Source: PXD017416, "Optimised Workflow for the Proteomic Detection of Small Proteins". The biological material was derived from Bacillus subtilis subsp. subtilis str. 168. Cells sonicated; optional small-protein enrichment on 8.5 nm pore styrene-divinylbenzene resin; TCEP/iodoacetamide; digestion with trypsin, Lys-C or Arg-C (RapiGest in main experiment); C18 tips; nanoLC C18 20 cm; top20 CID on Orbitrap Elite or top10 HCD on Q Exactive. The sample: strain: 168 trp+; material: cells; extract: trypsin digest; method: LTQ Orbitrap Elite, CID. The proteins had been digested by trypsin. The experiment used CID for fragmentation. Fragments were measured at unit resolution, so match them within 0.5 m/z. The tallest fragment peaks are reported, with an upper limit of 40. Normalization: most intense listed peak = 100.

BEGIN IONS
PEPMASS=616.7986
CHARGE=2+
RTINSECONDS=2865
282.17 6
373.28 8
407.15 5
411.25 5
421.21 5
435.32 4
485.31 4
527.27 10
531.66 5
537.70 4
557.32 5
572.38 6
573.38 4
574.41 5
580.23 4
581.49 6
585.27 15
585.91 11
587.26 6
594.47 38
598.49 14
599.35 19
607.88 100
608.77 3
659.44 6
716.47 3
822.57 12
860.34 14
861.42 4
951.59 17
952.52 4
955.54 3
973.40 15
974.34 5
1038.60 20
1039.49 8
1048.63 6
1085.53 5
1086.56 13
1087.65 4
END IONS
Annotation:
373.28: y3 +LLK
659.44: y6 +GND
822.57: y7 +Y
951.59: y8 +E
1038.60: y9 +S
282.17: b2 +[Carbamidomethyl]-HS
411.25: b3 +E
574.41: b4 +Y
860.34: b7 +GND
973.40: b8 +L
1086.56: b9 +L
955.54: b8-H2O
607.88: p-H2O^2+
861.42: b7 isotope
952.52: y8 isotope
974.34: b8 isotope
1039.49: y9 isotope
1087.65: b9 isotope
Proposed peptides:
#1 [Carbamidomethyl]-HSEYGNDLLK	60%
#2 H[Carbamidomethyl]SEYGNDLLK	30%
The site of the modification is ambiguous.
Protein's organism: Bacillus subtilis | Precursor neutral mass: 1231.583 Da